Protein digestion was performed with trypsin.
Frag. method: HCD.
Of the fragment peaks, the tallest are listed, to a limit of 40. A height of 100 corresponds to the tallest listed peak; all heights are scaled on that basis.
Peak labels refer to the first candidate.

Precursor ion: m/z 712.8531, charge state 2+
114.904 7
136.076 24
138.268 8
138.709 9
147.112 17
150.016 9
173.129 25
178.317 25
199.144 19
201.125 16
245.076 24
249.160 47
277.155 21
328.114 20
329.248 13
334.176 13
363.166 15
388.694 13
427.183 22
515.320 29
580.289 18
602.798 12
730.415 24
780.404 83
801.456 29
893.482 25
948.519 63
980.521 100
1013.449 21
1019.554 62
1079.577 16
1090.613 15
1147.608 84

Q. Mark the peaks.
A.
136.076: Y immonium
245.076: b2
328.114: b3-H2O
427.183: b4-H2O
580.289: y5
780.404: y7
893.482: y8
980.521: y9
1079.577: y10

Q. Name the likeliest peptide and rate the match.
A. DETVSISLYNGAR, probability 0.99
Likely co-fragmented peptide: IYGAAFATNPASLK (2+), giving y1 147.112, b2 277.155, b3 334.176, y5 515.320, y7 730.415, y9 948.519, y10 1019.554, y12 1147.608